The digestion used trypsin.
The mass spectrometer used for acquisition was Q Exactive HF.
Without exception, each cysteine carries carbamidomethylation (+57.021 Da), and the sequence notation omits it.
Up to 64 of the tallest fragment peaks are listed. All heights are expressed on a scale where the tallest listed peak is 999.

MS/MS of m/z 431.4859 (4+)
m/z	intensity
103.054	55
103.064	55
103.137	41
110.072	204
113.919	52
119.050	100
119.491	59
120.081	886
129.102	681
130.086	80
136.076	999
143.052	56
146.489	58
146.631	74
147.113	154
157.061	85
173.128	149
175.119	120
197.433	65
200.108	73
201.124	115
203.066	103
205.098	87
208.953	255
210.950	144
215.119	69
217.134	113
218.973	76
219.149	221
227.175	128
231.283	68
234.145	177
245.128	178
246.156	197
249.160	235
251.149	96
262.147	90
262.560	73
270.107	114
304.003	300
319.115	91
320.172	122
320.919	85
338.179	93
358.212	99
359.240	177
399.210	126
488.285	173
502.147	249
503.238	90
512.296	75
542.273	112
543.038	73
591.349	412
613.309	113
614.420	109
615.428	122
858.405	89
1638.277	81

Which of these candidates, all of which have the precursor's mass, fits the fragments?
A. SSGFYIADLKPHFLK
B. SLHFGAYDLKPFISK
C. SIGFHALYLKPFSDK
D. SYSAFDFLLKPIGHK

SLHFGAYDLKPFISK, labeled B. b and y ions matched in the spectrum: 2 for A, 7 for B, 4 for C and 1 for D.

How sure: almost certain
Fragment assignments:
136.076 imm Y
120.081 imm F
129.102 y1-18
591.349 y5
110.072 imm H
234.145 y2
147.113 y1
173.128 a2
320.172 b3-18
201.124 b2
613.309 b6
542.273 b5
358.212 internal PFI
338.179 b3
130.086 y1-17